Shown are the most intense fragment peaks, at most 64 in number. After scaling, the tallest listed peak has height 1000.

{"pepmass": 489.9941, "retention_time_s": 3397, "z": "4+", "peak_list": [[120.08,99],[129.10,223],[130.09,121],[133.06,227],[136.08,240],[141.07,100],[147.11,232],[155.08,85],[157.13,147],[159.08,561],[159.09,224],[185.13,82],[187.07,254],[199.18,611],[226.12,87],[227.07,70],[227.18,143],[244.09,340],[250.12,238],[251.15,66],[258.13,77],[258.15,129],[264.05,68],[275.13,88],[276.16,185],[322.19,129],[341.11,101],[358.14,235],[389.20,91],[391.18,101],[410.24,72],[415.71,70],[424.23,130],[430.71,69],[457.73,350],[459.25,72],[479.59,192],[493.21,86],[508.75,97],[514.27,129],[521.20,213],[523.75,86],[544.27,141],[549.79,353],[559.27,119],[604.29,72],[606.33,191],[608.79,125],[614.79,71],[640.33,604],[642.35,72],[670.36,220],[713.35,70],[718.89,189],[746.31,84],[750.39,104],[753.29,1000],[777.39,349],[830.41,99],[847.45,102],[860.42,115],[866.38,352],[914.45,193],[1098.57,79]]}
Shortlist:
- DQNYPGAIAIHHPN[-17.0265]VAEK, likely, 70%
Observed mass: 1955.947 Da
Assignments:
- y6, 640.33
- y10++, 549.79
- y8++, 457.73
- y7, 777.39
- b2, 244.09
- Y immonium, 136.08
- b3, 358.14
- y1, 147.11
- y1-H2O, 129.10
- y13++, 670.36
- b4, 521.20
- y8, 914.45
- y14+++, 479.59
- y11++, 606.33
- y14++, 718.89
- y2, 276.16
- int AI-CO, 157.13
- y2-H2O, 258.15
- int AIH, 322.19
- y9++, 514.27
- y1-NH3, 130.09
- b3-NH3, 341.11
- y7++, 389.20
- int HH, 275.13
- int PGA, 226.12
- a4, 493.21
- int PG, 155.08
- b7, 746.31
- int AI, 185.13
- y10, 1098.57
- int AIHH, 459.25
- b17+++, 604.29
- int PGAIA, 410.24
- b2-NH3, 227.07
- int IH, 251.15

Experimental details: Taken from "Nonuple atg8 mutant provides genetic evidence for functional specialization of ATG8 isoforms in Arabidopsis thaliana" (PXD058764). Sample species: Arabidopsis thaliana. Recorded for this sample: strain: Col-0; material: seedlings, 7-day-old; extract: streptavidin pull-down of biotinylated proteins, on-bead trypsin digest. For digestion, trypsin was used. Fragment spectra were generated by HCD and measured on Orbitrap Exploris 480.